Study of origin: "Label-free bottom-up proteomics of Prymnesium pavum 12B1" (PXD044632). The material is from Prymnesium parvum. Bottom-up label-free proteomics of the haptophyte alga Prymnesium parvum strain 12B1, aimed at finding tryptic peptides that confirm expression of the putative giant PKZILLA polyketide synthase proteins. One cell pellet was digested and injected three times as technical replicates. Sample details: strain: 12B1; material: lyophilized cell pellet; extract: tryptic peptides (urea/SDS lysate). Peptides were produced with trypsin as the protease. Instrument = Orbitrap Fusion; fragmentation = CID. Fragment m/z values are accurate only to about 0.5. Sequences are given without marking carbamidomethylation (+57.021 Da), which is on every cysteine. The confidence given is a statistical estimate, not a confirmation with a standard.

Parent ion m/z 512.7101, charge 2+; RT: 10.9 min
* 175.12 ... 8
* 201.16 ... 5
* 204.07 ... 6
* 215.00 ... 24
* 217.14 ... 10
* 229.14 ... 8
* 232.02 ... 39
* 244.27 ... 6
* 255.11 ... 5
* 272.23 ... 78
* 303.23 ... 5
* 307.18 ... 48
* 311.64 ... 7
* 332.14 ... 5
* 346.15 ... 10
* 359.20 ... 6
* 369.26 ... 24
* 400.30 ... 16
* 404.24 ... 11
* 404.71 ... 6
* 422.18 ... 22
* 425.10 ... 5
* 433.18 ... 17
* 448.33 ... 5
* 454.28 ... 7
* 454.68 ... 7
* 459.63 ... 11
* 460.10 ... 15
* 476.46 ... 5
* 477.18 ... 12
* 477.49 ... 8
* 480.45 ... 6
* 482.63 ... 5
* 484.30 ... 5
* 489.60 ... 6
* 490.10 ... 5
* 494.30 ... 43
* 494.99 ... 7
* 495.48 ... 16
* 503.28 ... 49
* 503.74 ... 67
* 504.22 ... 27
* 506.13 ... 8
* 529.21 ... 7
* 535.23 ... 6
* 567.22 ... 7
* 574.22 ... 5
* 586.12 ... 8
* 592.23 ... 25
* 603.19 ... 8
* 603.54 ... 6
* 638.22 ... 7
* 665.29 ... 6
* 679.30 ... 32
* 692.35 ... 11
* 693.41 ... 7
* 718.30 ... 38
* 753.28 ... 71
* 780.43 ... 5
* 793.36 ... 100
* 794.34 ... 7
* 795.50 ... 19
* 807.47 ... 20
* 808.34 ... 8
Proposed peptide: ACNSGLDCK
Conf.: confident, 99%
Close rivals: none in contention
Precursor error: -5.6 ppm; Protein: Nucleotide-diphospho-sugar transferase domain-containing protein (AB1Y20_020431, A0AB34JWW4); Residues: 291-299; Taxon: Prymnesium parvum; Precursor neutral mass: 1023.406 Da; Stretches of unproven order: C8-K9
Fragment matches:
* 175.12 ... 8 ?
* 201.16 ... 5 ?
* 204.07 ... 6 a_2
* 215.00 ... 24 ?
* 217.14 ... 10 ?
* 229.14 ... 8 ?
* 232.02 ... 39 b_2
* 244.27 ... 6 ?
* 255.11 ... 5 ?
* 272.23 ... 78 ?
* 303.23 ... 5 ?
* 307.18 ... 48 y_2
* 311.64 ... 7 ?
* 332.14 ... 5 ?
* 346.15 ... 10 b_3
* 359.20 ... 6 ?
* 369.26 ... 24 ?
* 400.30 ... 16 ?
* 404.24 ... 11 y_3-18
* 404.71 ... 6 ?
* 422.18 ... 22 y_3
* 425.10 ... 5 ?
* 433.18 ... 17 b_4
* 448.33 ... 5 ?
* 454.28 ... 7 ?
* 454.68 ... 7 ?
* 459.63 ... 11 ?
* 460.10 ... 15 ?
* 476.46 ... 5 ?
* 477.18 ... 12 y_8^2+
* 477.49 ... 8 ?
* 480.45 ... 6 ?
* 482.63 ... 5 ?
* 484.30 ... 5 ?
* 489.60 ... 6 ?
* 490.10 ... 5 b_5
* 494.30 ... 43 ?
* 494.99 ... 7 ?
* 495.48 ... 16 ?
* 503.28 ... 49 ?
* 503.74 ... 67 precursor-18^2+
* 504.22 ... 27 ?
* 506.13 ... 8 ?
* 529.21 ... 7 ?
* 535.23 ... 6 y_4
* 567.22 ... 7 ?
* 574.22 ... 5 y_5-18
* 586.12 ... 8 ?
* 592.23 ... 25 y_5
* 603.19 ... 8 b_6
* 603.54 ... 6 ?
* 638.22 ... 7 ?
* 665.29 ... 6 ?
* 679.30 ... 32 y_6
* 692.35 ... 11 ?
* 693.41 ... 7 ?
* 718.30 ... 38 b_7
* 753.28 ... 71 ?
* 780.43 ... 5 ?
* 793.36 ... 100 y_7
* 794.34 ... 7 y_7 iso1
* 795.50 ... 19 ?
* 807.47 ... 20 ?
* 808.34 ... 8 ?